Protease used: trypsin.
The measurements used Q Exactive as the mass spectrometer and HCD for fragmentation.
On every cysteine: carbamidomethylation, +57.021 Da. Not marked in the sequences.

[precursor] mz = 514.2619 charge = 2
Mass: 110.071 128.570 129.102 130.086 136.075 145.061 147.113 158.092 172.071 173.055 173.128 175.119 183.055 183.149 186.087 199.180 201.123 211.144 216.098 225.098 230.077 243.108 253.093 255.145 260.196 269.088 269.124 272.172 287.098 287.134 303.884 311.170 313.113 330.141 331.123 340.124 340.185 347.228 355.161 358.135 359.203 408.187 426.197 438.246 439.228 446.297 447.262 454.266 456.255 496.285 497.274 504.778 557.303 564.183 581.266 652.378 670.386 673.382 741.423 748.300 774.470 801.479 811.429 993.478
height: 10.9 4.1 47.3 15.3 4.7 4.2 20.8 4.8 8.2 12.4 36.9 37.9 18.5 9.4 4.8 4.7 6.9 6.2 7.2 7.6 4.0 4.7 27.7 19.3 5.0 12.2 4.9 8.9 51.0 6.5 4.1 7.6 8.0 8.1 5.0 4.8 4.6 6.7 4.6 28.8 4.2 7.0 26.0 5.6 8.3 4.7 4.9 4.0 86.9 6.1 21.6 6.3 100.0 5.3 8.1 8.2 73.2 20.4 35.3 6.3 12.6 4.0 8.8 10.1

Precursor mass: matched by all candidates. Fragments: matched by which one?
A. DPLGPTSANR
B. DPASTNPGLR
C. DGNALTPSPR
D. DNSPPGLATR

Answer: C

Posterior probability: 99%
Labelled peaks: 145.061 -> a2; 158.092 -> y1-NH3; 172.071 -> internal-GN; 173.055 -> b2; 175.119 -> y1; 186.087 -> internal-NA; 243.108 -> internal-GNA; 255.145 -> y2-NH3; 269.088 -> b3-H2O; 272.172 -> y2; 287.098 -> b3; 330.141 -> a4; 340.124 -> b4-H2O; 358.135 -> b4; 359.203 -> y3; 438.246 -> y4-H2O; 439.228 -> y4-NH3; 456.255 -> y4; 557.303 -> y5; 652.378 -> y6-H2O; 670.386 -> y6; 741.423 -> y7